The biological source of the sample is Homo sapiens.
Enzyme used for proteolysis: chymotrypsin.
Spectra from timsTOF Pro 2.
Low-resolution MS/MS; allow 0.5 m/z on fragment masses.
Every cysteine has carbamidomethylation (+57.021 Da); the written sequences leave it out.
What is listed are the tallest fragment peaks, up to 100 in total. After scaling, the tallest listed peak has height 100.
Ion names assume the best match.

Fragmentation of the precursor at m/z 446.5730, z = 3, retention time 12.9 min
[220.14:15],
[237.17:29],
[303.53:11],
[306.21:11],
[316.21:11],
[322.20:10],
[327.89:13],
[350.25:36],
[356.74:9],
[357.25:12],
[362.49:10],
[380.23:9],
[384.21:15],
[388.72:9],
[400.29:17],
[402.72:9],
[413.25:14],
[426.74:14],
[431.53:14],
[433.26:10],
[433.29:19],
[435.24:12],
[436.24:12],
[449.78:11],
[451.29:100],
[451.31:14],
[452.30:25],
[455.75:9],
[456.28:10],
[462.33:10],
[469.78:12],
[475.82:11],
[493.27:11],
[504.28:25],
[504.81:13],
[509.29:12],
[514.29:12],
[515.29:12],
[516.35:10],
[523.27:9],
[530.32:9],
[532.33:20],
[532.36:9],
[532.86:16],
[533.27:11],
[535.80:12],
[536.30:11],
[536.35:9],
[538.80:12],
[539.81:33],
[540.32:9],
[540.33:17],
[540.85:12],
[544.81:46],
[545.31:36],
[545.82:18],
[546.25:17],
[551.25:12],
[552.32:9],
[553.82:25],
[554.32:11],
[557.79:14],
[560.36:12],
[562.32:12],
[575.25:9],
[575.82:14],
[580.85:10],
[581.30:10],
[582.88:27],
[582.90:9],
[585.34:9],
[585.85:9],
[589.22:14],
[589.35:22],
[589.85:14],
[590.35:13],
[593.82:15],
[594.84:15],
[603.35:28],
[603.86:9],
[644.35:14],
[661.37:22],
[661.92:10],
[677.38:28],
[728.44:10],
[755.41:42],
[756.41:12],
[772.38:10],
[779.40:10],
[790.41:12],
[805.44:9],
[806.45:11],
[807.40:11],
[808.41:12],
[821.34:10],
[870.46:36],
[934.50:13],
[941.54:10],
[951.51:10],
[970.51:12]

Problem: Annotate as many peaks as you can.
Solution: 532.33 [y5] | 661.37 [y6 +E] | 790.41 [y7 +E] | 237.17 [b2 +VH] | 350.25 [b3 +L] | 451.29 [b4 +T] | 677.38 [b6 +PE] | 806.45 [b7 +E] | 934.50 [b8 +K] | 553.82 [b10++ +TA] | 603.35 [b11++ +V] | 514.29 [y5-H2O] | 515.29 [y5-NH3] | 870.46 [y8-NH3] | 433.29 [b4-H2O] | 530.32 [b5-H2O] | 544.81 [b10-H2O++] | 322.20 [a3 or y6-H2O++]

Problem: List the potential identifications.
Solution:
* VHLTPEEKTAVN (near certain)

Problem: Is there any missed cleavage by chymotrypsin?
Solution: Yes, 1; the enzyme did not cut after L3.

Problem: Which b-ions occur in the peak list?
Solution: b2, b3, b4, b6, b7, b8, b10 and b11.

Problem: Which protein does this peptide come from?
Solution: Hemoglobin subunit delta (HBD, P02042), residues 2 to 13.